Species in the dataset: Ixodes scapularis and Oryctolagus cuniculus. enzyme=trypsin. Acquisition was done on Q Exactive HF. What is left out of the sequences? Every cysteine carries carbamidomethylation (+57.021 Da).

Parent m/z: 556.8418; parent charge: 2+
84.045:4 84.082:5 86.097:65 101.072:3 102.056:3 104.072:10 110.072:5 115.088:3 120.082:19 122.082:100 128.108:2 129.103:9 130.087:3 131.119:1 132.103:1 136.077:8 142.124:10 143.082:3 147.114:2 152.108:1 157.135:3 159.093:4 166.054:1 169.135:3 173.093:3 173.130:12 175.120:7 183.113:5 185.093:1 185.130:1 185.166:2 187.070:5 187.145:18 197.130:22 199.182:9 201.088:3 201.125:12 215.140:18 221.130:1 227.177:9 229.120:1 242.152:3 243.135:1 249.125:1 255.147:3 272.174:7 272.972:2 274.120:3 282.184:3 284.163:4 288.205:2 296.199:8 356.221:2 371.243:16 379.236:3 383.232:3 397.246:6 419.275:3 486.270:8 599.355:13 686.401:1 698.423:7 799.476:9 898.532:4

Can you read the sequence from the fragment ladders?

With a charge of 2+, the precursor at m/z 556.8418 amounts to 1111.669 Da as a neutral molecule.

y series, reading in from the C-terminus, initial value water plus a proton (19.018):
y1 175.120: +156.102 = R
y2 272.174: +97.054 = P
y3 371.243: +99.069 = V
y4 486.270: +115.027 = D
y5 599.355: +113.085 = L/I
y6 698.423: +99.068 = V
y7 799.476: +101.053 = T
The whole peptide (MH+) lies 313.20 above the last y ion, matching a gap of unknown composition

Result: <gap 313.20>TVLDVPR, incomplete where a mass is shown. Mass does not tell L from I, so L stands for either.

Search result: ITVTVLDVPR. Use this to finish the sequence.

The gap of 313.20 is ITV, calculated 313.200.
Peptide mass: 1111.660 Da (calculated).

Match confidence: 0.99
Peak assignments: 175.120 y1 | 272.174 y2 | 371.243 y3 | 486.270 y4 | 599.355 y5 | 698.423 y6 | 799.476 y7 | 215.140 b2 | 255.147 y2-NH3 | 197.130 b2-H2O | 296.199 b3-H2O | 397.246 b4-H2O | 187.145 a2 | 173.130 int(TV-CO) | 183.113 int(TV-H2O) | 201.125 int(TV) | 229.120 int(LD) | 86.097 immonium L/I